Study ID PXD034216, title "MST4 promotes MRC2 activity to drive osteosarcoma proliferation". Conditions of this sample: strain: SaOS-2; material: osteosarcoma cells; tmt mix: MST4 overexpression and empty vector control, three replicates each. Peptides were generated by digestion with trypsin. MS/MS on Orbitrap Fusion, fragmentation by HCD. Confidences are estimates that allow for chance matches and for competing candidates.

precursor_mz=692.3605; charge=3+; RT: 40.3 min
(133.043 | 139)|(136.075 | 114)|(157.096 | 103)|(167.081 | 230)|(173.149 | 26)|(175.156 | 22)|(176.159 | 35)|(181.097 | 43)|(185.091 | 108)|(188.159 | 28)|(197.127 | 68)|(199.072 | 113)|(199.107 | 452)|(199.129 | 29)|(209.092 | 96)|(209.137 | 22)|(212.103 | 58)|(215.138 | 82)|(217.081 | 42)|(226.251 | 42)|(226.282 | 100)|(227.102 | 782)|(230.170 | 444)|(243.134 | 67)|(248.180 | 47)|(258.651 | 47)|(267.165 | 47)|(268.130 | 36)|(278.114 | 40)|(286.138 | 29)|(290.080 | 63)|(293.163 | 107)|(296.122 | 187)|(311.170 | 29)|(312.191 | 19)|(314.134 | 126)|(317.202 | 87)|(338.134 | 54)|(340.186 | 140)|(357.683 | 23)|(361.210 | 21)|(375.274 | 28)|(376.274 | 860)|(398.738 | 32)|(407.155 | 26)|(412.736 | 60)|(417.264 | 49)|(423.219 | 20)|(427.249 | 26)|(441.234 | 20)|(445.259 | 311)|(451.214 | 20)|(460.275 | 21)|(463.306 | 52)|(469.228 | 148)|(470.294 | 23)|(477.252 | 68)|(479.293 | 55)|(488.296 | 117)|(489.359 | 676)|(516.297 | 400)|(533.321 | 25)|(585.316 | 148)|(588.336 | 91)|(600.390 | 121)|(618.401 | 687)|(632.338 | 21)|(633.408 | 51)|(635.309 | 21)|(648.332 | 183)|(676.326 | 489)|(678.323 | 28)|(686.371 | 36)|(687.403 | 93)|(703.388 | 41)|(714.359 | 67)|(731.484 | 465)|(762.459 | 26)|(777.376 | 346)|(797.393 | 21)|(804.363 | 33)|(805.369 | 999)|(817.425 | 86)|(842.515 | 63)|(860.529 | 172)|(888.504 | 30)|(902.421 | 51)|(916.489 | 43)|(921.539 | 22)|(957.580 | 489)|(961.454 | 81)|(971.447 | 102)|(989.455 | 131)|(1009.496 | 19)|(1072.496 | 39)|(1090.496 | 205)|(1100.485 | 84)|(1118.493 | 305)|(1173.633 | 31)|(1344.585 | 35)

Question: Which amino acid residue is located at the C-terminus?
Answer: Lysine (K)

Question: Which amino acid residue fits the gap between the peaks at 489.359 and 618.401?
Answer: Delta = 129.042; match: glutamate (E) (residue mass 129.043).

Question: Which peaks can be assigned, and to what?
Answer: 133.043 imm(C(cam)), 157.096 int. PS-CO, 167.081 int. PS-H2O, 185.091 int. PS, 199.072 int. SE-H2O, 199.107 int. EP-CO, 209.092 int. EP-H2O, 215.138 int. EI-CO, 217.081 int. SE, 227.102 int. EP, 230.170 cleaved tag, 243.134 int. EI, 290.080 int. C[Carbamidomethyl]E, 296.122 int. EPS-H2O, 314.134 int. EPS, 317.202 b1, 340.186 int. PEI, 376.274 y1, 417.264 a2, 427.249 b2-H2O, 445.259 b2, 469.228 int. EPEI, 479.293 y6++, 488.296 a3, 489.359 y2, 516.297 b3, 600.390 y3-H2O, 618.401 y3, 648.332 a4, 676.326 b4, 731.484 y4, 777.376 a5, 805.369 b5, 842.515 y5-H2O, 860.529 y5, 902.421 b6, 957.580 y6, 961.454 a7, 971.447 b7-H2O, 989.455 b7, 1090.496 a8, 1100.485 b8-H2O, 1118.493 b8, 1344.585 b10

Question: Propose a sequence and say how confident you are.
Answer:
1) [TMT6plex]-SQAC[Carbamidomethyl]EPSEPEIEIK[TMT6plex], 99%

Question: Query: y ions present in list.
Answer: y1, y2, y3, y4, y5 and y6.

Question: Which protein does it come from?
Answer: DNA (cytosine-5)-methyltransferase 1 (DNMT1, P26358), residues 1122 to 1135.